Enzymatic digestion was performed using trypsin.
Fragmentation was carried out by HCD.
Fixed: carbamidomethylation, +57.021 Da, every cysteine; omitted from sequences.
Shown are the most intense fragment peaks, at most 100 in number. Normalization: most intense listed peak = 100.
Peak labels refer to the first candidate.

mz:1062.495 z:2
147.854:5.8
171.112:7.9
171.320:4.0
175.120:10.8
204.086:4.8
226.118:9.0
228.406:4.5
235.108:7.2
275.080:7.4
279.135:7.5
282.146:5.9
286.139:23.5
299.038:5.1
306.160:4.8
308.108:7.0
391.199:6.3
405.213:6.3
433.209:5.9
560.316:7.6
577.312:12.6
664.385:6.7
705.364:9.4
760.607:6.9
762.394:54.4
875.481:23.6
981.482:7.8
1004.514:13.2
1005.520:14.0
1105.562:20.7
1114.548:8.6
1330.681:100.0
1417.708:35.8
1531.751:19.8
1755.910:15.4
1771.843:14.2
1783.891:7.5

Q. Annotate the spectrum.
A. 175.120 [y(1)]; 306.160 [y(2)]; 577.312 [y(5)]; 705.364 [y(6)]; 762.394 [y(7)]; 875.481 [y(8)]; 1004.514 [y(9)]; 1105.562 [y(10)]; 1330.681 [y(12)]; 1417.708 [y(13)]; 1531.751 [y(14)]; 171.112 [b(2)]; 286.139 [b(3)]; 433.209 [b(4)]; 405.213 [a(4)]; 226.118 [internal-PQ]; 275.080 [internal-CN]; 308.108 [internal-FC]; 1005.520 [y(9) isotope]

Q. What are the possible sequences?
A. GLDFCNSPQTEIGQGTIMR
Estimated probability: 0.99

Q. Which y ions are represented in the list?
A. y1, y2, y5, y6, y7, y8, y9, y10, y12, y13 and y14.

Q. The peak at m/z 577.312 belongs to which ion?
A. m/z 577.312 is identified as y(5), representing the last 5 residues (GTIMR), charge 1+.